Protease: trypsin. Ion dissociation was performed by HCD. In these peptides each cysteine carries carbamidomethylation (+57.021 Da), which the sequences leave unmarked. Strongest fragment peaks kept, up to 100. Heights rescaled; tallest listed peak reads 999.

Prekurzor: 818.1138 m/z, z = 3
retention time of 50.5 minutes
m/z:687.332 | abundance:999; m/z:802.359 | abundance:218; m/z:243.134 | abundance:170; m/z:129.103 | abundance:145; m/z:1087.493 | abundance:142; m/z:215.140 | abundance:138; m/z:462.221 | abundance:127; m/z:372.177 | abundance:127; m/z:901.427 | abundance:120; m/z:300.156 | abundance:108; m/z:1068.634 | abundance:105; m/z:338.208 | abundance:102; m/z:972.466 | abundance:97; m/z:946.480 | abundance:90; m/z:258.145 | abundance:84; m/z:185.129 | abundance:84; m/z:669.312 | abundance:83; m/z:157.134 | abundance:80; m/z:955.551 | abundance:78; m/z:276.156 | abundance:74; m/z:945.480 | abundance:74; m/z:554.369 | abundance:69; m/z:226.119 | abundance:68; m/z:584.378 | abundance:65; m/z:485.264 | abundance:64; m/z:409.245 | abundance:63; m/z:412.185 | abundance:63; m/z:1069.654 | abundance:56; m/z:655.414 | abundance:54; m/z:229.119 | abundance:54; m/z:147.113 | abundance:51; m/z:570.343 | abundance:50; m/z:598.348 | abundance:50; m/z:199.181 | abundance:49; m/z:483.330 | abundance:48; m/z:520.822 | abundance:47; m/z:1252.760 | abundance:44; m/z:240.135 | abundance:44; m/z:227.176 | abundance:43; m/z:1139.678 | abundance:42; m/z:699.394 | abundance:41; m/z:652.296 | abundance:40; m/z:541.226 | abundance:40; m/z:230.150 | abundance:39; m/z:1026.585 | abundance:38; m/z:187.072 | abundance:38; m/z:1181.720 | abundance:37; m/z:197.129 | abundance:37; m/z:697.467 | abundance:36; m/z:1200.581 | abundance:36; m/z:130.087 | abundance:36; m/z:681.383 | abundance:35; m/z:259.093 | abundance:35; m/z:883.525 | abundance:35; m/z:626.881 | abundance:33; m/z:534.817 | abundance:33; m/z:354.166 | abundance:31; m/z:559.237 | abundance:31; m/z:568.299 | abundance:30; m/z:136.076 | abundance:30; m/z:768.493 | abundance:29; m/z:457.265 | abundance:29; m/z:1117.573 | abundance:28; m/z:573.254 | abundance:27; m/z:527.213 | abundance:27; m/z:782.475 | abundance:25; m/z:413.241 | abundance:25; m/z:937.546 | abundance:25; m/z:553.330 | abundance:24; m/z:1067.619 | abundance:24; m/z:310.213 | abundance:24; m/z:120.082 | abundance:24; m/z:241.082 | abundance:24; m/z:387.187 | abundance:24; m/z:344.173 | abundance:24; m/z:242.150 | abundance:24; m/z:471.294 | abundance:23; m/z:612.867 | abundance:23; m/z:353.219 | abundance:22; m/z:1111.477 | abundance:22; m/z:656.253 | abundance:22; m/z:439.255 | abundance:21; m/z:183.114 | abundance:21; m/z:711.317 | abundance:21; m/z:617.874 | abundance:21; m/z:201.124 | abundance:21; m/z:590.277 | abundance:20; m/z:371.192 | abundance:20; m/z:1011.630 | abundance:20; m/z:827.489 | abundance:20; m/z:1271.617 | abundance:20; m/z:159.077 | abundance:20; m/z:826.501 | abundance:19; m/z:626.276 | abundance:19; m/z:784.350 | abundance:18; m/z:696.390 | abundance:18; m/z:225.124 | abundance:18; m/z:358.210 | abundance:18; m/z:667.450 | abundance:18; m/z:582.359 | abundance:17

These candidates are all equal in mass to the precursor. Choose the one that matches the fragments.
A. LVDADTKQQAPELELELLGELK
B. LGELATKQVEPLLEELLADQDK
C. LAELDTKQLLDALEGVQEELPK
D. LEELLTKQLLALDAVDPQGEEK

Best fit: D

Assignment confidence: 99%
Peaks accounted for:
147.113,y1+
276.156,y2+
462.221,y4+
590.277,y5+
687.332,y6+
344.173,y6++
802.359,y7+
901.427,y8+
972.466,y9+
1087.493,y10+
1200.581,y11+
1271.617,y12+
243.134,b2+
372.177,b3+
485.264,b4+
598.348,b5+
699.394,b6+
827.489,b7+
955.551,b8+
1068.634,b9+
534.817,b9++
1181.720,b10+
1252.760,b11+
626.881,b11++
129.103,y1-H2O+
130.087,y1-NH3+
258.145,y2-H2O+
387.187,y3-H2O+
573.254,y5-NH3+
784.350,y7-H2O+
225.124,b2-H2O+
354.166,b3-H2O+
681.383,b6-H2O+
937.546,b8-H2O+
582.359,b10-H2O++
617.874,b11-H2O++
215.140,a2+
457.265,a4+
157.134,int. LA-CO
159.077,int. DA-CO
185.129,int. LA
187.072,int. DA
199.181,int. LL-CO
201.124,int. LD-CO
226.119,int. PQ
227.176,int. LL
229.119,int. LD
230.150,int. TK
241.082,int. EE-H2O
242.150,int. QL
259.093,int. EE
300.156,int. ALD
358.210,int. TKQ
371.192,int. ALDA
412.185,int. PQGE
413.241,int. LALD
471.294,int. LTKQ
483.330,int. KQLL
541.226,int. PQGEE